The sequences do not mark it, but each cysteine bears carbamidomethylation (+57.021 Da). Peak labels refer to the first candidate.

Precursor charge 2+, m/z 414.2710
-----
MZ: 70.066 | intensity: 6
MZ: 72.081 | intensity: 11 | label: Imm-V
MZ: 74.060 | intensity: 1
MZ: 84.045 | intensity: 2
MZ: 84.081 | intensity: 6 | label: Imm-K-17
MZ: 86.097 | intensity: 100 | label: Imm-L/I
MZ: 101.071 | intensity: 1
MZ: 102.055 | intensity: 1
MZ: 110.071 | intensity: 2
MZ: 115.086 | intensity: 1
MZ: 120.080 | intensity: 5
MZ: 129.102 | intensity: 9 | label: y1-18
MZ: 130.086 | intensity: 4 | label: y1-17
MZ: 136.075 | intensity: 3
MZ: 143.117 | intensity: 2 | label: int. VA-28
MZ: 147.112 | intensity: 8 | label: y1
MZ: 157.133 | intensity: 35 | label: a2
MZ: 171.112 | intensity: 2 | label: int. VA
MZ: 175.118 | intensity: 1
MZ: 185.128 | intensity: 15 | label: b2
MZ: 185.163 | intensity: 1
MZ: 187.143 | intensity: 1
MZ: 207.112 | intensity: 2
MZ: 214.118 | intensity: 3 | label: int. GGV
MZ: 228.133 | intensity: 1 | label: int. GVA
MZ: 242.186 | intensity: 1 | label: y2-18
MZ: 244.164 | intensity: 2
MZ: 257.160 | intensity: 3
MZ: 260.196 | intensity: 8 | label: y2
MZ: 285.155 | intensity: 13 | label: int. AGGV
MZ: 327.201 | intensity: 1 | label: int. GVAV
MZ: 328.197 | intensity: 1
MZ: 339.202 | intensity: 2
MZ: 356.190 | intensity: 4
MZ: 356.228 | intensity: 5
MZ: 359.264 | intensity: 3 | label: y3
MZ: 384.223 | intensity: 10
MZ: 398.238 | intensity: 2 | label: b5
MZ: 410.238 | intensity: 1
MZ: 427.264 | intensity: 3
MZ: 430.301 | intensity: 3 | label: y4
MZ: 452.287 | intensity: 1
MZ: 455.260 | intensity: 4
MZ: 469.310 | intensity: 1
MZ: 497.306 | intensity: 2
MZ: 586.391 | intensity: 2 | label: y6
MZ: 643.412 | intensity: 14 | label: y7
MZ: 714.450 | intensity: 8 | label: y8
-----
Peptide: LAGGVAVLK (weak) / LAGGVAVIK (weak)

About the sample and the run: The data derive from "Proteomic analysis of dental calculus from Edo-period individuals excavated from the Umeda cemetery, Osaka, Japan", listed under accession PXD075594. Conditions of this sample: organism: Homo sapiens; material: dental calculus (archaeological). enzyme=trypsin. Instrument: Q Exactive Plus; fragmentation: HCD.